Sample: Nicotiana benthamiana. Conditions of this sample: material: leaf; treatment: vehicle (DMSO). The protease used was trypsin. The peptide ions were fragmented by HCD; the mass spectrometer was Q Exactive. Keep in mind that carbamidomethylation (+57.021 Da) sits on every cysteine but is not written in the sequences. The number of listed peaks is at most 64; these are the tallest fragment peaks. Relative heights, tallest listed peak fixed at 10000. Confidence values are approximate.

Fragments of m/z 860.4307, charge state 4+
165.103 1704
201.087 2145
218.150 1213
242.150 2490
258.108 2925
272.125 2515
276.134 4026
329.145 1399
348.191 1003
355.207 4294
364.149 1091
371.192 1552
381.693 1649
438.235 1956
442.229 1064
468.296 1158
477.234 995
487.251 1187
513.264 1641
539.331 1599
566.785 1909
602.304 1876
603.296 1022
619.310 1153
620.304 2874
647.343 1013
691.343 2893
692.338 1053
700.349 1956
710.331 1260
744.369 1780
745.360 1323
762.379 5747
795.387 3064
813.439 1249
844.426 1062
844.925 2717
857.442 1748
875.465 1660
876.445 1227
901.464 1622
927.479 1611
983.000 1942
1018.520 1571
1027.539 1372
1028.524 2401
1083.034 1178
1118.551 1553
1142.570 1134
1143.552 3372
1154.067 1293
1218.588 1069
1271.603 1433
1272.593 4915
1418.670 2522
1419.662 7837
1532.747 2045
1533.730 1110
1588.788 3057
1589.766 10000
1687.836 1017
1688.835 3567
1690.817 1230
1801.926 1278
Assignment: FQSSAVAALQEAAEAYLVGLFEDTN[Deamidated]LCAIHAK
Probability: 0.65
Measured neutral mass: 3437.694 Da
Ions assigned:
201.087 internal EA
218.150 y2+
242.150 internal LQ
258.108 internal QE
272.125 internal EAA
276.134 b2+
329.145 internal QEA
348.191 internal AYL
355.207 y3+
364.149 internal EAY
371.192 internal LQE
442.229 internal ALQE
468.296 y4+
477.234 internal EAYL
539.331 y5+
602.304 b6-H2O+
620.304 b6+
691.343 b7+
710.331 y12++
744.369 b8-H2O+
745.360 b8-NH3+
762.379 b8+
795.387 y14++
844.925 y15++
857.442 b9-H2O+
875.465 b9+
901.464 y16++
927.479 y8+
983.000 y17++
1018.520 y18++
1028.524 y9+
1083.034 y19++
1118.551 y20++
1143.552 y10+
1154.067 y21++
1218.588 y22++
1272.593 y11+
1419.662 y12+
1532.747 y13+
1589.766 y14+
1688.835 y15+
1801.926 y16+